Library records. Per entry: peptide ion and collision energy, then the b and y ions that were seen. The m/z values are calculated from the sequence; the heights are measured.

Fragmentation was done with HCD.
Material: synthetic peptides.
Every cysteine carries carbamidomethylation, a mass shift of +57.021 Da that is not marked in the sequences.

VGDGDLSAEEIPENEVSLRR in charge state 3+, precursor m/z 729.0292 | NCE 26
[157.097, 10] = b2
[175.119, 2] = y1
[272.124, 8] = b3
[329.146, 3] = b4
[437.249, 2] = y7^2
[444.173, 13] = b5
[550.296, 14] = y9^2
[557.257, 6] = b6
[606.838, 9] = y10^2
[644.289, 2] = b7
[671.360, 13] = y11^2
[735.881, 25] = y12^2
[771.400, 43] = y13^2
[814.916, 100] = y14^2
[871.458, 37] = y15^2
[928.971, 12] = y16^2
[957.482, 21] = y17^2
[1005.984, 1] = b19^2
[1014.995, 22] = y18^2
[1043.506, 39] = y19^2

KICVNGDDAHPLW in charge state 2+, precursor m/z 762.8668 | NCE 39
[205.097, 84] = y1
[242.186, 28] = b2
[318.181, 100] = y2
[402.217, 22] = b3
[415.234, 87] = y3
[501.285, 16] = b4
[552.293, 12] = y4
[555.753, 19] = b10^2
[615.328, 6] = b5
[623.330, 3] = y5
[738.357, 3] = y6
[787.377, 12] = b7
[902.404, 31] = b8
[910.405, 6] = y8
[973.441, 53] = b9
[1024.448, 6] = y9
[1110.500, 19] = b10
[1283.547, 6] = y11

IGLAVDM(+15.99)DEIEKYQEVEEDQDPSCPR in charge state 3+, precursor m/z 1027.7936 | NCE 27
[171.113, 7] = b2
[272.172, 15] = y2
[284.197, 19] = b3
[355.234, 19] = b4
[432.202, 3] = y3
[454.302, 8] = b5
[616.287, 100] = y5
[731.314, 20] = y6
[811.393, 4] = b14^2
[831.392, 5] = b8
[859.373, 19] = y7
[875.914, 6] = b15^2
[925.448, 5] = b16^2
[940.410, 7] = y15^2
[960.434, 9] = b9
[974.400, 22] = y8
[989.969, 5] = b17^2
[1004.931, 6] = y16^2
[1061.473, 6] = y17^2
[1073.518, 7] = b10
[1103.442, 22] = y9
[1125.995, 6] = y18^2
[1183.508, 6] = y19^2
[1202.561, 7] = b11
[1232.485, 35] = y10
[1257.026, 9] = y20^2
[1314.539, 23] = y21^2
[1331.553, 13] = y11
[1364.073, 18] = y22^2
[1399.592, 6] = y23^2
[1460.596, 11] = y12
[1484.645, 6] = y25^2
[1493.719, 4] = b13
[1588.654, 5] = y13
[1751.718, 6] = y14

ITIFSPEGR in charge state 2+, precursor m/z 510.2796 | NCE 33
[175.119, 4] = y1
[215.139, 42] = b2
[229.622, 3] = y4^2
[232.140, 13] = y2
[273.138, 1] = y5^2
[328.223, 2] = b3
[361.183, 1] = y3
[458.236, 34] = y4
[545.268, 66] = y5
[692.336, 100] = y6
[805.420, 58] = y7
[906.468, 24] = y8

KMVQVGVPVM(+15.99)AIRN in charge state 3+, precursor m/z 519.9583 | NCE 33
[133.061, 43] = y1
[244.138, 4] = b4^2
[260.143, 1] = b2
[289.162, 6] = y2
[293.673, 4] = b5^2
[310.663, 4] = y5^2
[322.183, 11] = b6^2
[360.197, 6] = y6^2
[371.718, 2] = b7^2
[402.246, 11] = y3
[408.723, 100] = y7^2
[420.244, 6] = b8^2
[458.258, 3] = y8^2
[473.283, 32] = y4
[486.768, 1] = y9^2
[487.270, 15] = b4
[586.338, 9] = b5
[620.318, 64] = y5
[643.360, 42] = b6
[713.407, 3] = b13^2
[719.387, 14] = y6
[742.428, 53] = b7
[816.440, 32] = y7
[938.549, 5] = b9

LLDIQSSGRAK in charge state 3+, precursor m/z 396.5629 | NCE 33
[147.113, 31] = y1
[216.140, 3] = y4^2
[218.150, 6] = y2
[227.175, 11] = b2
[259.656, 3] = y5^2
[303.172, 3] = y6^2
[342.202, 16] = b3
[367.201, 7] = y7^2
[423.743, 4] = y8^2
[431.272, 15] = y4
[455.286, 3] = b4
[481.257, 5] = y9^2
[518.305, 30] = y5
[605.337, 100] = y6
[733.395, 55] = y7
[846.479, 6] = y8
[961.506, 6] = y9

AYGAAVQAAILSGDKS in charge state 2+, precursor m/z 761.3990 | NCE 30
[106.050, 4] = y1
[234.145, 13] = y2
[235.108, 34] = b2
[292.129, 100] = b3
[349.172, 4] = y3
[363.166, 41] = b4
[434.203, 40] = b5
[493.225, 57] = y5
[533.272, 16] = b6
[544.801, 4] = y11^2
[606.309, 58] = y6
[661.330, 4] = b7
[719.393, 28] = y7
[732.367, 8] = b8
[790.430, 38] = y8
[803.405, 8] = b9
[861.468, 61] = y9
[916.489, 5] = b10
[989.526, 85] = y10
[1088.595, 63] = y11
[1159.632, 58] = y12
[1230.669, 9] = y13
[1287.690, 44] = y14

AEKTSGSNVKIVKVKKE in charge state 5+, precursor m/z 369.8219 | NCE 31
[148.060, 40] = y1
[201.087, 14] = b2
[211.143, 4] = y5^3
[252.163, 16] = y4^2
[259.134, 12] = b5^2
[276.155, 100] = y2
[316.211, 16] = y5^2
[357.581, 5] = y9^3
[365.745, 18] = y6^2
[395.596, 4] = y10^3
[404.250, 82] = y3
[422.287, 32] = y7^2
[424.606, 16] = y11^3
[430.230, 4] = b4
[443.614, 20] = y12^3
[472.624, 36] = y13^3
[486.334, 73] = y8^2
[503.319, 54] = y4
[506.307, 14] = y14^3
[535.868, 32] = y9^2
[592.890, 21] = y10^2
[631.414, 49] = y5
[636.406, 23] = y11^2
[664.917, 56] = y12^2
[708.433, 38] = y13^2
[730.482, 34] = y6
[843.566, 23] = y7
[971.661, 12] = y8